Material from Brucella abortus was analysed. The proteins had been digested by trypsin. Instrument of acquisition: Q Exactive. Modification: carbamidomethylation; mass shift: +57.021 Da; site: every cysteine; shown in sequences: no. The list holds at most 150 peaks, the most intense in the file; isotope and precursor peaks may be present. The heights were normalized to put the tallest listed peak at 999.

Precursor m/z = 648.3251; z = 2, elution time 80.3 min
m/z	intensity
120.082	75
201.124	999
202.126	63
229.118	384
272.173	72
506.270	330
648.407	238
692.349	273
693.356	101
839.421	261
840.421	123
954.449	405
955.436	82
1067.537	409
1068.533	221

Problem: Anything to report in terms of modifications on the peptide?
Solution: None to report.

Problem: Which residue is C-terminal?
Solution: Arginine, symbol R.

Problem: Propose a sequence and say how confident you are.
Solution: DILDFWFSPR
Conf.: 0.99

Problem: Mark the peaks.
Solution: {"120.082": "immonium F", "201.124": "a2", "202.126": "a2+i", "229.118": "b2", "272.173": "y2", "506.270": "y4", "692.349": "y5", "693.356": "y5+i", "839.421": "y6", "840.421": "y6+i", "954.449": "y7", "1067.537": "y8", "1068.533": "y8+i"}

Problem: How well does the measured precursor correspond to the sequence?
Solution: Since the calculated m/z is 648.3246, the error works out to +0.8 ppm.

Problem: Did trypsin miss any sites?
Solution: Missed sites: 0.

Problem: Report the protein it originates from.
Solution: DUF924 domain-containing protein (BruAb1_1191, Q57CV5), residues 7 to 16.